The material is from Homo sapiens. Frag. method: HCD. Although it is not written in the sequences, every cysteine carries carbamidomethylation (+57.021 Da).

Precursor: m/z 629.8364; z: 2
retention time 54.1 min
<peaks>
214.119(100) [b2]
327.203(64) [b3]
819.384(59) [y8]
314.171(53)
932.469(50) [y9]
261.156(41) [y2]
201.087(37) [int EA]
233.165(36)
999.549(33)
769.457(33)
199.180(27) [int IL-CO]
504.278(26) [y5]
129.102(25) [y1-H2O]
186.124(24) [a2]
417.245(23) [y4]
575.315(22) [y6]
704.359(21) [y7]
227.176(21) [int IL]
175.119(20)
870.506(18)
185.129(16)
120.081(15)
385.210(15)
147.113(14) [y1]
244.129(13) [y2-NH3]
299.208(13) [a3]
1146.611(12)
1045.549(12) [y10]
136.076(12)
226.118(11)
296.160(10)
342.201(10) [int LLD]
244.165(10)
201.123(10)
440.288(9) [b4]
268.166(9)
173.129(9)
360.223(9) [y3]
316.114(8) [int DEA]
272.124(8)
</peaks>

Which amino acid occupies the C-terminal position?
The residue is lysine (K).

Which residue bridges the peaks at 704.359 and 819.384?
Here the gap is 115.025, a match for aspartate (D) with its residue mass of 115.027.

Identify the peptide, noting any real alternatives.
  (+43.01)-GILLDEASGVNK (almost certain, 99%)

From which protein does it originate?
Exosome complex component 10 (EXOSC10, Q01780), residues 125 to 136.

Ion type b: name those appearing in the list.
b2, b3 and b4.